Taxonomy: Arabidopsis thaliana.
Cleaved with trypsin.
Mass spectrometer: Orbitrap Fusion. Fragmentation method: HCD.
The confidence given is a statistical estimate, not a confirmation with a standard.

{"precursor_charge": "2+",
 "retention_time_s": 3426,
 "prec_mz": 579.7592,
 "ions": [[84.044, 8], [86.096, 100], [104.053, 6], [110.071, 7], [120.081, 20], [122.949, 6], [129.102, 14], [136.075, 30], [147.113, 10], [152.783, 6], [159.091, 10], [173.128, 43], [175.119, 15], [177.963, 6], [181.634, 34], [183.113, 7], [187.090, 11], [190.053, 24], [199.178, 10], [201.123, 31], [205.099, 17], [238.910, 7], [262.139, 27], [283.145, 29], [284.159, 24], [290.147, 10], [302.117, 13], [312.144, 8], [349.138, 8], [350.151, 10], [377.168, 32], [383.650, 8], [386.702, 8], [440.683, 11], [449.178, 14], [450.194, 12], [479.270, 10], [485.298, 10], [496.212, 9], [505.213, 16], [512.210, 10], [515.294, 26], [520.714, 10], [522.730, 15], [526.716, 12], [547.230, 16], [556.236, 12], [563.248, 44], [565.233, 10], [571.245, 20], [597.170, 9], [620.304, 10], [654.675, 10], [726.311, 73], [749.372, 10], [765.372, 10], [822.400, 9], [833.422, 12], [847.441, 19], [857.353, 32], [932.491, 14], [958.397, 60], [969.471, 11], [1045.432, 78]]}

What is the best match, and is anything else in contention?
ISTMYWDDK (near certain)

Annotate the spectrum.
86.096 → immonium L/I
104.053 → immonium M
129.102 → y_1-H2O
136.075 → immonium Y
147.113 → y_1
159.091 → immonium W
173.128 → a_2
183.113 → b_2-H2O
201.123 → b_2
262.139 → y_2
284.159 → b_3-H2O
302.117 → int(WD)
350.151 → int(YW)
377.168 → y_3
563.248 → y_4
571.245 → p-NH3++
726.311 → y_5
857.353 → y_6
958.397 → y_7
1045.432 → y_8

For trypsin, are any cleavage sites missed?
No site was missed.

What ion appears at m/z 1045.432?
The signal at m/z 1045.432 corresponds to y_8, namely the last 8 residues (STMYWDDK), charge 1+.